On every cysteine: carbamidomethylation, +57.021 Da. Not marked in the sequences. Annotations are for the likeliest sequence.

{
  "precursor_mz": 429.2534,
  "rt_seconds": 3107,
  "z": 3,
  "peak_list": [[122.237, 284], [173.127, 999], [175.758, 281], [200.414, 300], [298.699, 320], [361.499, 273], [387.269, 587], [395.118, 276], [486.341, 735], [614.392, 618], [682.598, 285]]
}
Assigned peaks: 387.269 (y3) | 486.341 (y4) | 614.392 (y5) | 173.127 (a2)
Match: TVATDALQVVLR
Reliability: probable, 90%
Chemical formula: C56H100N16O18
Calculated monoisotopic mass: 1284.7402 Da
Precursor error: -1.4 ppm
Bond coverage: 3 of 11
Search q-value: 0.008

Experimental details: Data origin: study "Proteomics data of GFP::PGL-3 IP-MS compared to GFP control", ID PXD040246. The sample was sourced from Caenorhabditis elegans. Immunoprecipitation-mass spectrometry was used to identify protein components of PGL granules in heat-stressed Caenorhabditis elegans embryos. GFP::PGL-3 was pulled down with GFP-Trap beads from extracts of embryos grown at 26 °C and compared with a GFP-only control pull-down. Sample details: material: embryos; treatment: heat stress (26 °C); extract: GFP-Trap immunoprecipitation. The peptides result from digestion with trypsin. Recorded with HCD fragmentation (instrument: Orbitrap Exploris 480).